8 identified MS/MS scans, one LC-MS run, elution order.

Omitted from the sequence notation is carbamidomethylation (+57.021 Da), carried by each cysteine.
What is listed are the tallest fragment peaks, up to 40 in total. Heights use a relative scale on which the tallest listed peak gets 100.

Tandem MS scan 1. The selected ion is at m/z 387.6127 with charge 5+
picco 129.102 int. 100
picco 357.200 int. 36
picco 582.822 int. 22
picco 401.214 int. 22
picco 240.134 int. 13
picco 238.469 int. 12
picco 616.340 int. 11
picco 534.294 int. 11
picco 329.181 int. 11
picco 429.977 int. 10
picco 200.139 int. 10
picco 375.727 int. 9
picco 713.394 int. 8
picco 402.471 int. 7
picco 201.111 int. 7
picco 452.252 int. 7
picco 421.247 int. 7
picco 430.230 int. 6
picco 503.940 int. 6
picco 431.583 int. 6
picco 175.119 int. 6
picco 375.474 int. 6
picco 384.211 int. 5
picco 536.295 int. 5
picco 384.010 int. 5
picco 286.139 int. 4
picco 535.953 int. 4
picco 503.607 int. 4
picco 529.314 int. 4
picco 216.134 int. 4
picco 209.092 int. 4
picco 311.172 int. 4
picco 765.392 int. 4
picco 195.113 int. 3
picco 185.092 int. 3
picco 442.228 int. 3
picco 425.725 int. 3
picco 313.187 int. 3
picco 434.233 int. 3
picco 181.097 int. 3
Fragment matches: 175.12 [y1 +R], 401.21 [y3 +PE], 201.11 [y3++], 529.31 [y4 +K], 616.34 [y5 +S], 713.39 [y6 +P], 357.20 [y6++], 238.47 [y6+++], 421.25 [y7++ +K], 534.29 [y9++ +PE], 582.82 [y10++ +P], 431.58 [y11+++ +K], 503.61 [y13+++ +SE], 535.95 [y14+++ +P], 200.14 [b2 +AK], 329.18 [b3 +E], 434.23 [b8++], 311.17 [b3-H2O], 384.01 [p-H2O^5], 384.21 [p-NH3^5], 185.09 [PS internal], 195.11 [PP internal], 216.13 [SK internal], 313.19 [KPS internal], 442.23 [KEPS internal], 452.25 [EKPP internal], 503.94 [y13+++ 13C]
Peptide: AKEPSEKPPEKPSKPER
Confidence in the match: very strong

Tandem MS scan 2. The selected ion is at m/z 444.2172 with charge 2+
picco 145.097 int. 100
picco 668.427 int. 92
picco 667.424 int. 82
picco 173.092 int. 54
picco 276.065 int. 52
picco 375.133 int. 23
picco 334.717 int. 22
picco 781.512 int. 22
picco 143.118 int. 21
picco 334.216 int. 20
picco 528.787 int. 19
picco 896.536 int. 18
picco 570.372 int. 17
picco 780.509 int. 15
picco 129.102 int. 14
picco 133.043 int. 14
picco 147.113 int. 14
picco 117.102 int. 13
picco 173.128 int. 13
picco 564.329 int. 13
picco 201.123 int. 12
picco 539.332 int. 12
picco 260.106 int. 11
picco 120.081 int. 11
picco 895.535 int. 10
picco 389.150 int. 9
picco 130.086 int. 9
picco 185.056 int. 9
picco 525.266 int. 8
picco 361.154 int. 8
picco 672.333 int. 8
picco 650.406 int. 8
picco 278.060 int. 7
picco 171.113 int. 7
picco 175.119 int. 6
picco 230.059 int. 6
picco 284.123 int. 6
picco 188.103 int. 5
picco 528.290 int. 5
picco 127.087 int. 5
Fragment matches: 147.11 [y1 +K], 525.27 [y5], 672.33 [y6 +F], 129.10 [y1-H2O], 130.09 [y1-NH3], 188.10 [a2], 120.08 [immonium F]
Peptide: NTFSFGSK
Confidence in the match: strong
Likely co-fragmented peptide: TAVCDIPPRGLK [z=3] - 173.09 [b2], 570.37 [y5], 667.42 [y6], 780.51 [y7], 895.54 [y8]

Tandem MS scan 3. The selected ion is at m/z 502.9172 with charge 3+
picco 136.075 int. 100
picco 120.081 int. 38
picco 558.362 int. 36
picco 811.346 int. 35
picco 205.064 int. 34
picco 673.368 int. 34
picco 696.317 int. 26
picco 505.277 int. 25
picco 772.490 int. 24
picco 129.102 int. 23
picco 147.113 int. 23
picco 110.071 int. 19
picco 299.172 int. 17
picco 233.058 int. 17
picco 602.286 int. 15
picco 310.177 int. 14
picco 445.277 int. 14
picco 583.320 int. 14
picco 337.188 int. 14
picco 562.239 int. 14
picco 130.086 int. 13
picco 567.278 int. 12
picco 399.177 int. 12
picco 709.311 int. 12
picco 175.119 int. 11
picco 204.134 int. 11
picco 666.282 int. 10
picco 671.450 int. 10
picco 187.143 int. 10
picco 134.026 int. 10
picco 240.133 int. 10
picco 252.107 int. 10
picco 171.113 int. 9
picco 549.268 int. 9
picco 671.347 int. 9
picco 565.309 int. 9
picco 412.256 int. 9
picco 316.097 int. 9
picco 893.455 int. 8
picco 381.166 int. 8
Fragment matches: 147.11 [y1 +K], 310.18 [y2 +Y], 567.28 [y4 +EQ], 696.32 [y5 +E], 811.35 [y6 +D], 299.17 [b3 +QAV], 412.26 [b4 +I], 583.32 [b6 +GN], 129.10 [y1-H2O], 130.09 [y1-NH3], 549.27 [y4-H2O], 565.31 [b6-H2O], 136.08 [immonium Y]
Peptide: QAVIGNLDEEQYK
Confidence in the match: very strong

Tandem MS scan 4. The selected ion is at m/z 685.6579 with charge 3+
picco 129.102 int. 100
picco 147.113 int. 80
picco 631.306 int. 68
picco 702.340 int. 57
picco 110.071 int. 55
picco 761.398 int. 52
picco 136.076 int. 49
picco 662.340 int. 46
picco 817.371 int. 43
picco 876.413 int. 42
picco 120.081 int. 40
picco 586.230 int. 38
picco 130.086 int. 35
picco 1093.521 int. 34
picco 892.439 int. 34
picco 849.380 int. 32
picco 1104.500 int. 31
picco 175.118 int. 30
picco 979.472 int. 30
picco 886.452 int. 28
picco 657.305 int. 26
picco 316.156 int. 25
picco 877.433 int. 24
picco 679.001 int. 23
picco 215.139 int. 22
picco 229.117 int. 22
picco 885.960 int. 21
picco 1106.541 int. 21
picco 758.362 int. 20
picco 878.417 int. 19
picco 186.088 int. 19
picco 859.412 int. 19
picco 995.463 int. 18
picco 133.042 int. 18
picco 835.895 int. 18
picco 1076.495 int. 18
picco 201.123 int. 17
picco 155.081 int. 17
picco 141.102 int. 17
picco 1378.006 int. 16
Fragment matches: 147.11 [y1 +K], 662.34 [y6], 761.40 [y7 +V], 892.44 [y8 +M], 979.47 [y9 +S], 1093.52 [y10 +N], 849.38 [b8], 1076.50 [b10 +IN], 129.10 [y1-H2O], 130.09 [y1-NH3], 133.04 [immonium C(cam)]
Peptide: KISSASDCINSMVEGSELK
Confidence in the match: strong

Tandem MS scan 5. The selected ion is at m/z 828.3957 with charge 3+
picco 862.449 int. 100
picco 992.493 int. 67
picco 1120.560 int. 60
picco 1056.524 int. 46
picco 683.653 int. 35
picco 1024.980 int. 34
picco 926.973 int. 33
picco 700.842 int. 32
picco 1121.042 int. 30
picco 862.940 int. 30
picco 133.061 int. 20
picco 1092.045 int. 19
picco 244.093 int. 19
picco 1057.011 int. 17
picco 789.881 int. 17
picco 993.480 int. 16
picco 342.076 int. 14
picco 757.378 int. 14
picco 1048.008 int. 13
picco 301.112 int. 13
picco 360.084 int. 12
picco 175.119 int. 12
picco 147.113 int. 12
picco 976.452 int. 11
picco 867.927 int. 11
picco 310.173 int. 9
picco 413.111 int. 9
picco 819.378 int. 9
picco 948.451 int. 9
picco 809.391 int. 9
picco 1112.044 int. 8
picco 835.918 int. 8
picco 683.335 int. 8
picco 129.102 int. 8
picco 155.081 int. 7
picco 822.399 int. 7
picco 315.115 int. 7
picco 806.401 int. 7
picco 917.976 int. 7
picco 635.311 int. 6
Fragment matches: 175.12 [y1 +R], 700.84 [y12++], 757.38 [y13++ +L], 862.45 [y15++ +PL], 926.97 [y16++ +E], 992.49 [y17++ +M], 1056.52 [y18++ +Q], 1092.05 [y19++ +A], 1120.56 [y20++ +G], 244.09 [b2 +DQ], 301.11 [b3 +G], 917.98 [y16-H2O++], 1112.04 [y20-NH3++], 822.40 [p-H2O+++]
Peptide: DQGAQMEPLLPTRNDEEAVVDR
Confidence in the match: strong

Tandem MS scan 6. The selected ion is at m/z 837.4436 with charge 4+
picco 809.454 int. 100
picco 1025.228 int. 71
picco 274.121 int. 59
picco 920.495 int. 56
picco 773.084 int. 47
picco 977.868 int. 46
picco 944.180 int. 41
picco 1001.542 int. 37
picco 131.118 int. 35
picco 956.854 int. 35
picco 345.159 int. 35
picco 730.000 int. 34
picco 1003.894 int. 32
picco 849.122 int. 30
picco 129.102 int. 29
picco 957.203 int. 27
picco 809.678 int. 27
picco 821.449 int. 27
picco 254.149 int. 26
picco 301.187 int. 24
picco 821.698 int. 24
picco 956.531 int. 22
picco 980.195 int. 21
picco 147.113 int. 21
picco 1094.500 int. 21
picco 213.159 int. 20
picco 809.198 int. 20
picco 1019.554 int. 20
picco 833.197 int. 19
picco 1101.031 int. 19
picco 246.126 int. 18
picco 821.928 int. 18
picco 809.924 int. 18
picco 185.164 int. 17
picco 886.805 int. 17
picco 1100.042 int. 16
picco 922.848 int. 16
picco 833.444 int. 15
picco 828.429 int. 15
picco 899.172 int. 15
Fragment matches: 147.11 [y1 +K], 773.08 [y20+++], 849.12 [y22+++ +LD], 886.81 [y23+++ +I], 920.50 [y24+++ +T], 944.18 [y25+++ +A], 977.87 [y26+++ +T], 1001.54 [y27+++ +A], 1025.23 [y28+++ +A], 274.12 [b2 +LC], 345.16 [b3 +A], 828.43 [b15++], 129.10 [y1-H2O], 246.13 [a2], 821.45 [p-CH4SO++++], 833.20 [p-NH3++++], 821.70 [p-CH4SO++++ 13C], 833.44 [p-NH3++++ 13C]
Peptide: LCAATATILDKPEDRVSVTIRPGM(ox)TLLM(ox)NK
Confidence in the match: strong

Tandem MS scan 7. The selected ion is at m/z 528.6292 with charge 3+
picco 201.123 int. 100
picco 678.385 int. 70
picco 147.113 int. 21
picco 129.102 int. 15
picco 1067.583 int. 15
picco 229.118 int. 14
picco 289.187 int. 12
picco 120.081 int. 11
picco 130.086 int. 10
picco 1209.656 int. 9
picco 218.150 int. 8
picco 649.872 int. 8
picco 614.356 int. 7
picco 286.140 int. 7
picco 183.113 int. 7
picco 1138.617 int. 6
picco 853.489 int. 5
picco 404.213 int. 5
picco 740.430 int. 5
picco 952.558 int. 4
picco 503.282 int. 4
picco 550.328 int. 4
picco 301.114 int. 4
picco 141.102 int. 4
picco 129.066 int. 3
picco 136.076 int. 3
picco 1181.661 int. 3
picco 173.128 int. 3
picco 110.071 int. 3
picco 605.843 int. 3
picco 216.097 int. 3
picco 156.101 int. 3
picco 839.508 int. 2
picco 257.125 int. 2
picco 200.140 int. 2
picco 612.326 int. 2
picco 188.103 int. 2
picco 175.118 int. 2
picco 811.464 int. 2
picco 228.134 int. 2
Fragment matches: 147.11 [y1 +K], 218.15 [y2 +A], 289.19 [y3 +A], 404.21 [y4 +D], 503.28 [y5 +V], 550.33 [y10++], 614.36 [y11++ +Q], 649.87 [y12++ +A], 678.39 [y13++ +G], 229.12 [b2 +DL], 286.14 [b3 +G], 129.10 [y1-H2O], 130.09 [y1-NH3], 200.14 [y2-H2O], 605.84 [y11-NH3++], 201.12 [a2], 129.07 [GA internal], 257.13 [GAQ internal]
Peptide: DLGAQLDRLVVDAAK
Confidence in the match: very strong

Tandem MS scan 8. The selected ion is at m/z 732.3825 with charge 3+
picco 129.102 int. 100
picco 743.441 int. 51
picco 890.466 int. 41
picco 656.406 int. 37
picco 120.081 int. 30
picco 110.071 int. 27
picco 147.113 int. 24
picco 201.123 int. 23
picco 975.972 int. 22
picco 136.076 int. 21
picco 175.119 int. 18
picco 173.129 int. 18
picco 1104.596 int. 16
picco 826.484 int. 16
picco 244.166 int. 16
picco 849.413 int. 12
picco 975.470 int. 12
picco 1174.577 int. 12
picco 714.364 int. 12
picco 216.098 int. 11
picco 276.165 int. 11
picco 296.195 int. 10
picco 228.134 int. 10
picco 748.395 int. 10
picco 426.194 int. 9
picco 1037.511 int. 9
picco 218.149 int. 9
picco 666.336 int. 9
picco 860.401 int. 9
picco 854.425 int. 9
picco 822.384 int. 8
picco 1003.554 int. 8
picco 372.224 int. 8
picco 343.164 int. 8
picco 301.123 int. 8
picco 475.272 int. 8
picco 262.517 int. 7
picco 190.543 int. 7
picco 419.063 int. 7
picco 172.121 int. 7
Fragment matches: 175.12 [y1 +R], 276.17 [y2 +T], 656.41 [y6], 743.44 [y7 +S], 372.22 [y7++], 890.47 [y8 +M(ox)], 1003.55 [y9 +L], 1104.60 [y10 +T], 201.12 [b2 +LS], 849.41 [b8], 296.20 [b3-H2O], 1174.58 [b11-H2O], 173.13 [a2], 228.13 [NL internal], 136.08 [immonium Y]
Peptide: LSISGNYNLETLM(ox)SPLGITR
Confidence in the match: strong

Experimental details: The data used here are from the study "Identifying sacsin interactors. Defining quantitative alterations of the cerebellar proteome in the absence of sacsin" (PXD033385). Organisms in this study: Homo sapiens and Mus musculus. Sample conditions: strain: C57BL/6; material: cerebellum; genotype: Sacs knockout; extract: whole tissue lysate (8 M urea); method: Orbitrap Exploris 480. Digestion was done with trypsin. Fragmentation used: HCD.